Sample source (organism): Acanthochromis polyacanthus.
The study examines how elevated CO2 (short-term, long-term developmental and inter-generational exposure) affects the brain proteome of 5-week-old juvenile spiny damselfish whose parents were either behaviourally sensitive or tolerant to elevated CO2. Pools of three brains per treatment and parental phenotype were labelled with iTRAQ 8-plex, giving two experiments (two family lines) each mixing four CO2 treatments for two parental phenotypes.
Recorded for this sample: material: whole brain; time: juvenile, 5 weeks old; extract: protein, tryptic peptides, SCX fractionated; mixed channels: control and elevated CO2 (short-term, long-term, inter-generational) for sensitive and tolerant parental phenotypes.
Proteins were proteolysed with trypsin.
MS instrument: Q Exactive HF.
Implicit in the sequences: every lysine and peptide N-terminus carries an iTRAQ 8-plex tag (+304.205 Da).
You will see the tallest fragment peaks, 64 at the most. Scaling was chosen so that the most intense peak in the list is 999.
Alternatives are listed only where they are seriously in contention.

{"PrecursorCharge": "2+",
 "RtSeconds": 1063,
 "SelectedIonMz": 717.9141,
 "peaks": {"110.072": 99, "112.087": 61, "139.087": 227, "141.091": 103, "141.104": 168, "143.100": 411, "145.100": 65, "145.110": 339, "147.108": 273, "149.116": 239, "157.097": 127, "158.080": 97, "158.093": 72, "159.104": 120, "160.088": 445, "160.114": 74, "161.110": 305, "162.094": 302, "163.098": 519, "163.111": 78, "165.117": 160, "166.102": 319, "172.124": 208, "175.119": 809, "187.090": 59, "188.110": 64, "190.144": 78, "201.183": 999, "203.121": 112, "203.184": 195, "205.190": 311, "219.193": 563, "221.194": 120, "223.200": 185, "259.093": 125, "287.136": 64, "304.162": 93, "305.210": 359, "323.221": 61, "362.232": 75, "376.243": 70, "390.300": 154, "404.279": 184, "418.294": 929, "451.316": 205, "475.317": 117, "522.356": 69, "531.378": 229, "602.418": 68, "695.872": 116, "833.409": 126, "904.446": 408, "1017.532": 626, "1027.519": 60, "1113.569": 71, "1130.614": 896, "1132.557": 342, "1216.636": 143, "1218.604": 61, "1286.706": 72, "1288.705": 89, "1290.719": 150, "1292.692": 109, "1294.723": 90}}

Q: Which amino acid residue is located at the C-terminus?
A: R, that is, arginine.

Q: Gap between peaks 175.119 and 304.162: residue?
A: Spacing 129.043 -> glutamate (E), residue mass 129.043.

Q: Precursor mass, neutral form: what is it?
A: Take the m/z, subtract 1.00728, multiply what remains by 2, and you get 1433.814 Da.

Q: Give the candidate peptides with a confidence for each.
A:
* LIANNTTVER - 99%

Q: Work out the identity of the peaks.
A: b1 = 418.294; y1 = 175.119; y9 = 1017.532; y8 = 904.446; intact tag = 305.210; b2 = 531.378; a1 = 390.300; y7 = 833.409; y2 = 304.162; y1-17 = 158.093; b3 = 602.418; y2-17 = 287.136; Imm-R-17 = 112.087

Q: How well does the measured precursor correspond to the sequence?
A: The theoretical value, m/z 717.9145, yields a relative error of -0.6 ppm.

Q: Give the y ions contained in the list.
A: y1, y2, y7, y8 and y9.

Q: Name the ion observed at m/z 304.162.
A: The signal at m/z 304.162 is annotated y2: the last 2 residues (ER), charge 1+.